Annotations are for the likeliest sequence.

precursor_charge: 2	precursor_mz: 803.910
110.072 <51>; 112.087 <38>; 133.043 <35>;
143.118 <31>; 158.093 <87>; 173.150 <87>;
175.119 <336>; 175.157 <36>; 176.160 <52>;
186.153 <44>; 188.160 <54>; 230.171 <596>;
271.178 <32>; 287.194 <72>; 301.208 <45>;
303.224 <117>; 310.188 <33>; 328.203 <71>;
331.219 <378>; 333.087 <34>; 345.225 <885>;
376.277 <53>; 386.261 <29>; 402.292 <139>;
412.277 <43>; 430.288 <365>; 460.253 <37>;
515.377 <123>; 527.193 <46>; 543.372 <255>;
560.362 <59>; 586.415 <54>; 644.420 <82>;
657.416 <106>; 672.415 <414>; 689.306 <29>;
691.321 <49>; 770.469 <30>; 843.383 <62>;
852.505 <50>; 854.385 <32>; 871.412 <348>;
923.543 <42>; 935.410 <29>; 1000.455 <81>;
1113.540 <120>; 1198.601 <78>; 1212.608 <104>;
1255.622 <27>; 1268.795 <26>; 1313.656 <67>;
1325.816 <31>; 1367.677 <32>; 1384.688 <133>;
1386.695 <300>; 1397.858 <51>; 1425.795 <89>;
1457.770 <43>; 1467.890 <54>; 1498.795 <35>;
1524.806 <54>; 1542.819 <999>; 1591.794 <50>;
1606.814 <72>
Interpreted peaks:
m/z 175.119: y1 +R
m/z 345.225: y3 +GL
m/z 460.253: y4 +D
m/z 691.321: y6 +AC[Carbamidomethyl]
m/z 935.410: y8 +PM[Oxidation]
m/z 331.219: b1 +[TMT6plex]-T
m/z 430.288: b2 +V
m/z 543.372: b3 +I
m/z 672.415: b4 +E
m/z 158.093: y1-NH3
m/z 271.178: y2-NH3
m/z 328.203: y3-NH3
m/z 871.412: y8-CH4SO
m/z 1000.455: y9-CH4SO
m/z 1113.540: y10-CH4SO
m/z 1212.608: y11-CH4SO
m/z 412.277: b2-H2O
m/z 852.505: b6-CH4SO
m/z 923.543: b7-CH4SO
m/z 1198.601: b9-CH4SO
m/z 1255.622: b10-CH4SO
m/z 303.224: a1
m/z 402.292: a2
m/z 515.377: a3
m/z 644.420: a4
m/z 1606.814: prec
m/z 333.087: C[Carbamidomethyl]DG internal
m/z 112.087: immonium R-NH3
m/z 133.043: immonium C(cam)
m/z 230.171: intact tag
Proposed sequence: [TMT6plex]-TVIEPM[Oxidation]AC[Carbamidomethyl]DGLR (high, 99%)
Modified residues: a TMT 6/10/11-plex tag on the N-terminus, oxidation on M6 and carbamidomethylation on C8
Calculated mass: 1605.8058 Da
Explained intensity: 63%
Cleavages seen: 8 of 11
From protein: Plasma membrane calcium-transporting ATPase 4 (ATP2B4, P23634)
Location: 625-636
Stretches of unproven order: P5-M6, A7-C8, G10-L11

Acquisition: Sample: Homo sapiens. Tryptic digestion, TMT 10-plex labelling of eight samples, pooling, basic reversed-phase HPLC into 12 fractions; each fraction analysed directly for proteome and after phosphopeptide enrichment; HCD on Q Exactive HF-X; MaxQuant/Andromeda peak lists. Conditions of this sample: strain: iPSC line with NKX2-1 GFP and SFTPC tdTomato reporters; material: iPSC-derived alveolar epithelial type 2 cells; genotype: doxycycline-inducible KRAS G12D in AAVS1; extract: whole proteome; tmt mix: doxycycline vs vehicle. Proteins were proteolysed with trypsin. Acquired on Q Exactive HF-X. Where isotope peaks gave a fragment's charge, it was converted to its singly charged m/z.